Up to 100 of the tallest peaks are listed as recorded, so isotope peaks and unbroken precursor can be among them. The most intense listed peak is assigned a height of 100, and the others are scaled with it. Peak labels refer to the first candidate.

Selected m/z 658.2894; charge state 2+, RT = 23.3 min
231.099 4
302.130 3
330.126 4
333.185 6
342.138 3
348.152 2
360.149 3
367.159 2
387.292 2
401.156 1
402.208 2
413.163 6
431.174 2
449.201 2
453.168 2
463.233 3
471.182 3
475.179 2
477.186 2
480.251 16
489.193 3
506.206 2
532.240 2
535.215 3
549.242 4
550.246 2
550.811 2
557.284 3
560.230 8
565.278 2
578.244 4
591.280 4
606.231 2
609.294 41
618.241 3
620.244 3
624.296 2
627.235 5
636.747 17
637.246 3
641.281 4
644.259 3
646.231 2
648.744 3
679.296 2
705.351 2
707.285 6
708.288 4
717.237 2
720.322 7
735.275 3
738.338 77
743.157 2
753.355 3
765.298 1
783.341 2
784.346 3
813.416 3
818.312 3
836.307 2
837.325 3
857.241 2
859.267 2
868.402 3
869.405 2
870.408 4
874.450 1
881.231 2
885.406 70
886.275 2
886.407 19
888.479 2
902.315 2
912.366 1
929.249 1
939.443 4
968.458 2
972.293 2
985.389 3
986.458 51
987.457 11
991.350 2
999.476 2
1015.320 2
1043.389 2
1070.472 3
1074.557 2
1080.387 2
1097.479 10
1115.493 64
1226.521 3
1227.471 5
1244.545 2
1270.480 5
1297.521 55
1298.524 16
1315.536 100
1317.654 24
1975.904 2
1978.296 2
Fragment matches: 333.185 y3 | 480.251 y4 | 609.294 y5 | 738.338 y6 | 885.406 y7 | 986.458 y8 | 1115.493 y9 | 1244.545 y10 | 330.126 b3 | 431.174 b4 | 578.244 b5 | 707.285 b6 | 463.233 y4-NH3 | 591.280 y5-H2O | 720.322 y6-H2O | 968.458 y8-H2O | 1097.479 y9-H2O | 549.242 y9-H2O²⁺ | 1226.521 y10-H2O | 413.163 b4-H2O | 560.230 b5-H2O | 818.312 b7-H2O | 302.130 a3 | 550.246 a5 | 708.288 b6 isotope | 886.407 y7 isotope | 987.457 y8 isotope
Candidate peptides:
#1 AEETFEEFSAR: 0.99
Formula: C57H82N14O22 | Calculated monoisotopic mass: 1314.5728 Da | Cleavages seen: 8 of 10 | Protein: Cytochrome c oxidase subunit 6, mitochondrial (PDIGIT_LOCUS3078, A0A9W4U654) | Protein's organism: Periconia digitata | Precursor neutral mass: 1314.564 Da | Cleavage: one end was not made by the enzyme

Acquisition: The sample was prepared from Periconia digitata. The sample: strain: Y3 (CNCM I-4278); material: mycelium. Digestion enzyme: trypsin. Acquisition instrument: timsTOF Pro.